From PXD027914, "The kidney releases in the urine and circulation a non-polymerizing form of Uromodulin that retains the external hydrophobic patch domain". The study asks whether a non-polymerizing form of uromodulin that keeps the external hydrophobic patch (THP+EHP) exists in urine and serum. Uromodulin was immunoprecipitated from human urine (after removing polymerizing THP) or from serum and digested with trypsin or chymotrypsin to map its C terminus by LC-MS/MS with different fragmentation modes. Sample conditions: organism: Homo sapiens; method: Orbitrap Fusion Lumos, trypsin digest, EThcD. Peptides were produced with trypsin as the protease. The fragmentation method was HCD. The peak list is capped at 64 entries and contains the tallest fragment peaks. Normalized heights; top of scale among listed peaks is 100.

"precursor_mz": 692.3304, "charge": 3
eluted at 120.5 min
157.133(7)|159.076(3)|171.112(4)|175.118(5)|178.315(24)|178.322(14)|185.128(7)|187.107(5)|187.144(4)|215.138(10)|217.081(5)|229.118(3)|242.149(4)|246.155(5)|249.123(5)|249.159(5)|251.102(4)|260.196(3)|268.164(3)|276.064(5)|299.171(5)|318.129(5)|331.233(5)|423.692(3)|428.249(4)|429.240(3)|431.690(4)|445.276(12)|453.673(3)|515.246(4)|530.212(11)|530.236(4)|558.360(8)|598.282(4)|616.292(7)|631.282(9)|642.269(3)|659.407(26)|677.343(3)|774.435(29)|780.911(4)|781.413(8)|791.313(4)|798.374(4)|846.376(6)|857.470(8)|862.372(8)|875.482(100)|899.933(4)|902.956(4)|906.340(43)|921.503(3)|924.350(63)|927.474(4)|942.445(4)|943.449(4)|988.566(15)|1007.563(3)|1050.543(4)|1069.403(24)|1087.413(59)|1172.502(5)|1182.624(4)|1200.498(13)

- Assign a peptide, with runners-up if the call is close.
  EFDRTC[Carbamidomethyl]DYITDTINALK
Probability correct: 99%
Next best: none in contention

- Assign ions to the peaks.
  - 157.133: internal-AL-28
- 185.128: internal-AL
- 187.144: internal-IT-28
- 215.138: internal-IT
- 217.081: internal-TD
- 249.123: a(2)
- 260.196: y(2)
- 276.064: internal-C[Carbamidomethyl]D
- 299.171: internal-INA
- 318.129: internal-TDT
- 331.233: y(3)
- 428.249: y(4)-17
- 429.240: y(8)-18^2+
- 445.276: y(4)
- 453.673: b(7)-18^2+
- 530.236: b(4)-18
- 558.360: y(5)
- 631.282: b(5)-18
- 642.269: b(10)-18^2+
- 659.407: y(6)
- 774.435: y(7)
- 791.313: b(6)-18
- 857.470: y(8)-18
- 875.482: y(8)
- 899.933: y(15)^2+
- 906.340: b(7)-18
- 924.350: b(7)
- 988.566: y(9)
- 1069.403: b(8)-18
- 1087.413: b(8)
- 1172.502: a(9)
- 1200.498: b(9)

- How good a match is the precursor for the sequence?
  Since the calculated m/z is 692.3299, the error works out to +0.8 ppm.

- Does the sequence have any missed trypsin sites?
  After R4; 1 in total.